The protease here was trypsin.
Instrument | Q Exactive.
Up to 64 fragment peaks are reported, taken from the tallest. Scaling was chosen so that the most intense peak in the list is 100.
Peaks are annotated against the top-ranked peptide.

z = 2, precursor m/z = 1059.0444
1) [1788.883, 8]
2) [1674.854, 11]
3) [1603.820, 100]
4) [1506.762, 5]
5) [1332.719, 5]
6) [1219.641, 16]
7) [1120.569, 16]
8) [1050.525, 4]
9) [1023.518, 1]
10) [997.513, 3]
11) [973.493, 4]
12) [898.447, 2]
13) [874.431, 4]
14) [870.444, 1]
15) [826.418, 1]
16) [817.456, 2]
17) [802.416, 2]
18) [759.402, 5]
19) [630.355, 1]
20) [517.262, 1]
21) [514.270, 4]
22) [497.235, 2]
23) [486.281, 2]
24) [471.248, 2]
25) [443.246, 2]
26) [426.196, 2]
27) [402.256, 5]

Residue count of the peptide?
19 residues long.

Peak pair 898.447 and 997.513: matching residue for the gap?
Spacing 99.066 -> valine (V), residue mass 99.068.

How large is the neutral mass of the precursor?
First m/z − 1.00728, then × 2: 2116.074 Da.

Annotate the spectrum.
y6 at 630.36; y7 +E at 759.40; y8 +D at 874.43; y9 +V at 973.49; y10 +F at 1120.57; y11 +V at 1219.64; y12 +I at 1332.72; y13 +C(pam) at 1506.76; y14 +P at 1603.82; y14²⁺ at 802.42; y15 +A at 1674.85; y16 +N at 1788.88; y18²⁺ +KE at 1023.52; b5 at 514.27; b8 +PC(pam)I at 898.45; b9 +V at 997.51; b4-NH3 at 426.20; b5-NH3 at 497.24; parent-NH3²⁺ at 1050.53

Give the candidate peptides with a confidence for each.
AKENAPC(pam)IVFVDEIDAVGR
Estimated probability: 0.90

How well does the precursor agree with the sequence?
The computed m/z is 1059.0384; the error is therefore +5.6 ppm.